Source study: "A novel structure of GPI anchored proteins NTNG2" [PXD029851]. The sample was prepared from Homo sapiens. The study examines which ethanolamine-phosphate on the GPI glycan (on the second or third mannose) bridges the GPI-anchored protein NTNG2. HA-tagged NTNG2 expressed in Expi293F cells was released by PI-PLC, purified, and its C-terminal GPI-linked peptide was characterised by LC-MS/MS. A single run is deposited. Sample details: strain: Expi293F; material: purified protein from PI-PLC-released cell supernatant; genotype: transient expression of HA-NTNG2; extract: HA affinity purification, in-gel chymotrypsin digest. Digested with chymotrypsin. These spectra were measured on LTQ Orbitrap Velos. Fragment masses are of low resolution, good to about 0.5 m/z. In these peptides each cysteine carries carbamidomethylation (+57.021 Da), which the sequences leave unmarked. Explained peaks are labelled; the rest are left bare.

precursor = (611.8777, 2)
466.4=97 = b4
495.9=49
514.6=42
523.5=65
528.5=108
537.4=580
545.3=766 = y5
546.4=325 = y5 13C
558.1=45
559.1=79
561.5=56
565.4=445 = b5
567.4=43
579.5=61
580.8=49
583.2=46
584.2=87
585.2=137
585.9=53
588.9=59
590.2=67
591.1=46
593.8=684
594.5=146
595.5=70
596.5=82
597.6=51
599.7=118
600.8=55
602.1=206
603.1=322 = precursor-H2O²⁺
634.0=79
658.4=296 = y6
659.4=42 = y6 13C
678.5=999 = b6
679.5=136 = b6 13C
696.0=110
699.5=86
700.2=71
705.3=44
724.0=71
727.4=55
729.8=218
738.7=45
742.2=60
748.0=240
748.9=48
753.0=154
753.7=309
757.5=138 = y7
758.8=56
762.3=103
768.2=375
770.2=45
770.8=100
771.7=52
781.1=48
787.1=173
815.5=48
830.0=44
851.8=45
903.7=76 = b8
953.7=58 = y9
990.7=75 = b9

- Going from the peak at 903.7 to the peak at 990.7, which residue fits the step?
  The distance between the peaks is 87.0, which fits the residue mass of serine (S), 87.0.

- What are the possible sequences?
  1) RLPVVLPQSTL | secure

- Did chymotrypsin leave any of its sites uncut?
  None present.

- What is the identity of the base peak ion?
  m/z 678.5 = b6; the first 6 residues (RLPVVL), charge 1+.